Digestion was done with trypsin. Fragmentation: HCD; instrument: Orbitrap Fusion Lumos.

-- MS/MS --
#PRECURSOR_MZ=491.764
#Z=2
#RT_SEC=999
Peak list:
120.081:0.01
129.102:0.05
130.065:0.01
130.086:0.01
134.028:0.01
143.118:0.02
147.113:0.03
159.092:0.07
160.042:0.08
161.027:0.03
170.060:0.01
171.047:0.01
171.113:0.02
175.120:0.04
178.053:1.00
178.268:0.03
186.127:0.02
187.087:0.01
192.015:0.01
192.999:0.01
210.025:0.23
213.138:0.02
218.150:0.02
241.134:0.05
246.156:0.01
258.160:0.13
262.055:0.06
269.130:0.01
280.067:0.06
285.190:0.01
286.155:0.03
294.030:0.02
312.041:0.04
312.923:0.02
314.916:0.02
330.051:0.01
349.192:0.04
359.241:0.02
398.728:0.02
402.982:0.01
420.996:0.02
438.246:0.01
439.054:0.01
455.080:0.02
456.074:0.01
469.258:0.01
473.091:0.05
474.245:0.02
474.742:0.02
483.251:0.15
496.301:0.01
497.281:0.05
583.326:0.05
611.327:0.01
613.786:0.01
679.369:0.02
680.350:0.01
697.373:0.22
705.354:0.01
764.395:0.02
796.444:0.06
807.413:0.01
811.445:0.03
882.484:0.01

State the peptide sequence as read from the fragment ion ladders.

The precursor at m/z 491.764, charge 2+, has a neutral mass of 981.513 Da.

The y ions, taken from the C-terminus, build up from water plus a proton (19.018):
y1 175.120: +156.102 = R
y2 246.156: +71.036 = A
y3 359.241: +113.085 = L/I
y4 496.301: +137.060 = H
y5 583.326: +87.025 = S
y6 697.373: +114.047 = N
y7 796.444: +99.071 = V
Remaining mass between the last y ion and MH+: 186.08 = W

WVNSHLAR is the matched peptide, and its calculated mass is 981.514 Da. Note that the steps do not separate L from I.

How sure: 0.99
Fragment ions: 175.120 is y1; 246.156 is y2; 359.241 is y3; 496.301 is y4; 583.326 is y5; 697.373 is y6; 349.192 is y6^2+; 796.444 is y7; 398.728 is y7^2+; 286.155 is b2; 679.369 is y6-H2O; 680.350 is y6-NH3; 258.160 is a2; 483.251 is precursor-NH3^2+; 159.092 is Imm-W